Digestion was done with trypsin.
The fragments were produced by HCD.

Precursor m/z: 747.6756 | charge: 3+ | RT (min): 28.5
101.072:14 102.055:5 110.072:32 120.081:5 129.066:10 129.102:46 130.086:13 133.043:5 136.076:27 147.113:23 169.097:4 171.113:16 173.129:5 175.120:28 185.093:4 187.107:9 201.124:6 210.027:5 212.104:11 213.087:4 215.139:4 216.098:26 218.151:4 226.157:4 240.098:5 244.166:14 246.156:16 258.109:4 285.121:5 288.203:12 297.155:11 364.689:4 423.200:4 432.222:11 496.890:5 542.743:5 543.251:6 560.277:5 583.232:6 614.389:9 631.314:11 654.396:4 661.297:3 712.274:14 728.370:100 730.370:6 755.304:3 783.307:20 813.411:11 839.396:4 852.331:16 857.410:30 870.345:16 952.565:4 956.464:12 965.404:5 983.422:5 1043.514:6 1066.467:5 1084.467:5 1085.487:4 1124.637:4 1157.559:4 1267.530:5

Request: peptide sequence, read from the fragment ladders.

The neutral mass of the precursor (m/z 747.6756, 3+) is 2240.005 Da.

For the y series, read from the C-terminus and start from water plus a proton (19.018):
y1 175.120: +156.102 = R
y2 246.156: +71.036 = A
y ion 432.222: +186.066 = a gap that could be W, or A + D, or E + G
y ion 560.277: +128.055 = Q
y ion 631.314: +71.037 = A
y ion 728.370: +97.056 = P
y ion 857.410: +129.040 = E
y ion 1043.514: +186.104 = a gap that could be S + V
y ion 1157.559: +114.045 = N
From the last y ion up to MH+: 1083.45 = a gap, not read here

The b series goes from the N-terminus, and its starting value is a proton (1.007):
b ion 423.200: +422.193 = a gap, not read here
b ion 583.232: +160.032 = C(+57.02)
b ion 712.274: +129.042 = E
b ion 783.307: +71.033 = A
b ion 870.345: +87.038 = S
b ion 983.422: +113.077 = L/I
b ion 1084.467: +101.045 = T

Result: {422.193}C(cam)EASLTN{186.104}EPAQ{186.066}AR, incomplete where a mass is shown. L is written for L/I.

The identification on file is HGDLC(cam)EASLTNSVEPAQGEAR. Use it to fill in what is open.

The gap of 422.193 is HGDL, calculated 422.191.
The gap of 186.104 is SV, calculated 186.100.
The gap of 186.066 is GE, calculated 186.064.
Peptide mass: 2240.013 Da (calculated).

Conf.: 99%
Peak annotations: {"y1": 175.120, "y2": 246.156, "y4": 432.222, "y5": 560.277, "y6": 631.314, "y7": 728.370, "y7^2+": 364.689, "y8": 857.410, "y10": 1043.514, "y11": 1157.559, "b4": 423.200, "b4^2+": 212.104, "b5": 583.232, "b6": 712.274, "b7": 783.307, "b8": 870.345, "b9": 983.422, "b10": 1084.467, "b10^2+": 542.743, "y5-NH3": 543.251, "y8-H2O": 839.396, "b8-H2O": 852.331, "b10-H2O": 1066.467, "b12-H2O": 1267.530, "PA internal": 169.097, "SL-CO internal": 173.129, "SV internal": 187.107, "SL internal": 201.124, "LT internal": 215.139, "TN internal": 216.098, "GEA-H2O internal": 240.098, "GEA internal": 258.109, "PAQ internal": 297.155, "imm. Q": 101.072, "imm. E": 102.055, "imm. H": 110.072, "imm. C(cam)": 133.043}